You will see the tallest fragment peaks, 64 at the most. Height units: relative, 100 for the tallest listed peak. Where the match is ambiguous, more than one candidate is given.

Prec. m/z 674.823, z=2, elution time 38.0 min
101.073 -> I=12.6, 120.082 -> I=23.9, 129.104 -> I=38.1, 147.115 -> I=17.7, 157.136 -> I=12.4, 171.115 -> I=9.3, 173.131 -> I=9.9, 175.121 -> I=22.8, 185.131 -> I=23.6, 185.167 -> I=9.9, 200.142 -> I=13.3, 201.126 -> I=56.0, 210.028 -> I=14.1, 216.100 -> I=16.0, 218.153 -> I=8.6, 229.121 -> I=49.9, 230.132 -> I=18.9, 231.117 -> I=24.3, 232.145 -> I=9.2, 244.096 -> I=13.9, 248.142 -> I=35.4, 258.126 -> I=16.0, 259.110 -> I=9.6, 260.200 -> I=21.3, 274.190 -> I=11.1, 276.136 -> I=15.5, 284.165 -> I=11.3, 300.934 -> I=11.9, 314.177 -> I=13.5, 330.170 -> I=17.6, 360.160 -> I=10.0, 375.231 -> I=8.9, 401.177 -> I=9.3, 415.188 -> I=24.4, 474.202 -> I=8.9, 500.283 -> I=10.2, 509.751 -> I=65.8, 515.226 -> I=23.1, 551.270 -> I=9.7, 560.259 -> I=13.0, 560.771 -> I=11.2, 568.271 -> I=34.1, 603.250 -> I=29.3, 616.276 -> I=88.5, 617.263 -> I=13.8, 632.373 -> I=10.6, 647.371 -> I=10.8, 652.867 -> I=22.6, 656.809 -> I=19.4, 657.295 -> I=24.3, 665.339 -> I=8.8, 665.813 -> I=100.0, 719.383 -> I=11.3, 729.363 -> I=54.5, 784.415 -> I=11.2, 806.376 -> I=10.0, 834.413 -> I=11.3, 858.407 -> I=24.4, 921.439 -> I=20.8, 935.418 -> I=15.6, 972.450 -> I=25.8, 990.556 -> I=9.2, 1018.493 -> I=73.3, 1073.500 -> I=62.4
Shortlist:
1) QFTNEITNEN(-nh3)R [toss-up]
2) QFTNEITN(-nh3)ENR [long shot]
The fragments leave the site open.
Fragment ions for the leading candidate:
ion	m/z
y1	175.121
y4	515.226
y5	616.276
y6	729.363
y7	858.407
y8	972.450
y9	1073.500
b2	276.136
b7	834.413
b2-H2O	258.126
b2-NH3	259.110
b3-NH3	360.160
b4-NH3	474.202
b5-NH3	603.250
a1	101.073
a2	248.142
parent-H2O(2+)	665.813
int. TN	216.100
int. NE	244.096
imm F	120.082

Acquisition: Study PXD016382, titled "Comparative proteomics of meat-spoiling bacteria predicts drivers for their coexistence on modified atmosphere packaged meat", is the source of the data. The sample: material: bacterial cells; medium: meat simulation medium; time: exponential growth phase. Protein digestion was performed with trypsin. Fragmentation was carried out by HCD, with Q Exactive HF-X as the instrument.